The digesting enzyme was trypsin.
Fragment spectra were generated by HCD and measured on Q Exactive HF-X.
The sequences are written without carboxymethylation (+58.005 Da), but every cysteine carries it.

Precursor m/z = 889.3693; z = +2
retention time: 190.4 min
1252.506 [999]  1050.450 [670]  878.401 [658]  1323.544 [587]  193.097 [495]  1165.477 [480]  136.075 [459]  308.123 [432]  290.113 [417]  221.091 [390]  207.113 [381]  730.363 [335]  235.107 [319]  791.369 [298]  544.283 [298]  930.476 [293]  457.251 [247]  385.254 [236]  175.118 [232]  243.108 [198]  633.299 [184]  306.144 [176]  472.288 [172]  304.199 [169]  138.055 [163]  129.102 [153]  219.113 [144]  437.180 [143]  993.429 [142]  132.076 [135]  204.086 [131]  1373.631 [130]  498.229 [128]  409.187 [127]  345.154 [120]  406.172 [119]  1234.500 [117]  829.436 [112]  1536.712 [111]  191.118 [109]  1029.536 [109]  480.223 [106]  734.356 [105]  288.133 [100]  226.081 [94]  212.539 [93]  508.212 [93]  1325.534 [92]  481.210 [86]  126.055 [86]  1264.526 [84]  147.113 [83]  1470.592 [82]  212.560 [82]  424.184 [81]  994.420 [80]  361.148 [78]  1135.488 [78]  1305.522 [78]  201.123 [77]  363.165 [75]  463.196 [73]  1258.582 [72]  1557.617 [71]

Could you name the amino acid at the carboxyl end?
Arginine, written R.

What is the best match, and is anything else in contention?
1. GYSFASDGDSGTCSPLR (confident)

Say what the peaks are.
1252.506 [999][y12]  1050.450 [670][y10]  878.401 [658][y8]  1323.544 [587][y13]  193.097 [495][a2]  1165.477 [480][y11]  136.075 [459][imm Y]  308.123 [432][b3]  290.113 [417][b3-H2O]  221.091 [390][b2]  207.113 [381][internal-SF-CO]  730.363 [335][n/a]  235.107 [319][internal-SF]  791.369 [298][y7]  544.283 [298][n/a]  930.476 [293][n/a]  457.251 [247][n/a]  385.254 [236][y3]  175.118 [232][y1]  243.108 [198][n/a]  633.299 [184][y5]  306.144 [176][internal-SFA]  472.288 [172][y4]  304.199 [169][n/a]  138.055 [163][n/a]  129.102 [153][n/a]  219.113 [144][internal-FA]  437.180 [143][b4-H2O]  993.429 [142][y9]  132.076 [135][n/a]  204.086 [131][n/a]  1373.631 [130][n/a]  498.229 [128][n/a]  409.187 [127][n/a]  345.154 [120][n/a]  406.172 [119][n/a]  1234.500 [117][y12-H2O]  829.436 [112][n/a]  1536.712 [111][n/a]  191.118 [109][internal-FA-CO]  1029.536 [109][n/a]  480.223 [106][n/a]  734.356 [105][n/a]  288.133 [100][internal-SFA-H2O]  226.081 [94][n/a]  212.539 [93][n/a]  508.212 [93][b5-H2O]  1325.534 [92][n/a]  481.210 [86][n/a]  126.055 [86][n/a]  1264.526 [84][n/a]  147.113 [83][n/a]  1470.592 [82][n/a]  212.560 [82][n/a]  424.184 [81][n/a]  994.420 [80][n/a]  361.148 [78][n/a]  1135.488 [78][n/a]  1305.522 [78][n/a]  201.123 [77][n/a]  363.165 [75][n/a]  463.196 [73][n/a]  1258.582 [72][n/a]  1557.617 [71][n/a]

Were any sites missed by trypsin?
Missed sites: 0.

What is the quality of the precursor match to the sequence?
With a calculated m/z of 889.3703, the error comes to -1.2 ppm.

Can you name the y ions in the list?
y1, y3, y4, y5, y7, y8, y9, y10, y11, y12 and y13.